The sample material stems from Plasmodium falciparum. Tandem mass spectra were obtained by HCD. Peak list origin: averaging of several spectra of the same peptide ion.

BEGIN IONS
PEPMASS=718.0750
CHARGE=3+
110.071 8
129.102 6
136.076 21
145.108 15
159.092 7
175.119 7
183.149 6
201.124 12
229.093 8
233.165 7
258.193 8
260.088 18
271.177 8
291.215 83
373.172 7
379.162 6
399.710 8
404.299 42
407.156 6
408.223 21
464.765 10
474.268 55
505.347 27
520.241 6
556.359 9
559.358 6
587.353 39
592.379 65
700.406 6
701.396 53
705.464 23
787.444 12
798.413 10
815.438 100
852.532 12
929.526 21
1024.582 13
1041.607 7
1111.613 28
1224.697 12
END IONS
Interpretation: (+144.10)-LSEINNIISGDFLSTLK(+144.10)
Assignment confidence: 0.99
PTMs: an iTRAQ 4-plex tag on the N-terminus and an iTRAQ 4-plex tag on K17; Elemental formula: C91[13C]6H162N22[15N]2O30; Stretches of unproven order: S2-E3, G10-D11
Labelled peaks:
mz,ion
815.438,b6
291.215,y1
592.379,y4
474.268,b3
701.396,b5
404.299,y2
587.353,b4
1111.613,y9
505.347,y3
705.464,y5
260.088,internal-SGD
145.108,whole tag
1024.582,y8
787.444,a6
852.532,y6
201.124,internal-IS
1224.697,y10
798.413,b6-NH3
258.193,b1
229.093,internal-NN
373.172,internal-ISGD
1041.607,b8
407.156,internal-SGDF
559.358,a4